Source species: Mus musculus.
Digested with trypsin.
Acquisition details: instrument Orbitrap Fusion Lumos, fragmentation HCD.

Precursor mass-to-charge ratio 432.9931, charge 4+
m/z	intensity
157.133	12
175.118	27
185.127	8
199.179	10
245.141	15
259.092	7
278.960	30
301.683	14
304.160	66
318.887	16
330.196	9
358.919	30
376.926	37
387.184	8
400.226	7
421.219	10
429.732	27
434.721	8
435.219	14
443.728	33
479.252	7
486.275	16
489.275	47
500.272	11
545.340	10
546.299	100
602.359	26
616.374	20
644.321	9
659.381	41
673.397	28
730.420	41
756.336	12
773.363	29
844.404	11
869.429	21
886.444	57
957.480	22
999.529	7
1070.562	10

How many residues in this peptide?
It has 13 residues.

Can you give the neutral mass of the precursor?
Subtract 1.00728 from the m/z and multiply the result by 4: 1727.943 Da.

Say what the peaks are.
546.299: y3, 304.160: y2, 886.444: b7, 659.381: y4, 730.420: y5, 443.728: b7++, 773.363: b6, 175.118: y1, 869.429: b7-NH3, 435.219: b7-NH3++, 157.133: int. IA-CO, 756.336: b6-NH3, 500.272: b8++, 1070.562: b9, 644.321: b5, 330.196: y4++, 387.184: b6++, 434.721: b7-H2O++, 185.127: int. IA, 999.529: b8, 259.092: int. EE

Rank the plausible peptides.
KKEEEELIALK[GG]ER, 0.99

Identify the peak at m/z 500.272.
Peak at m/z 500.272, assigned b8++: the first 8 residues (KKEEEELI), charge 2+.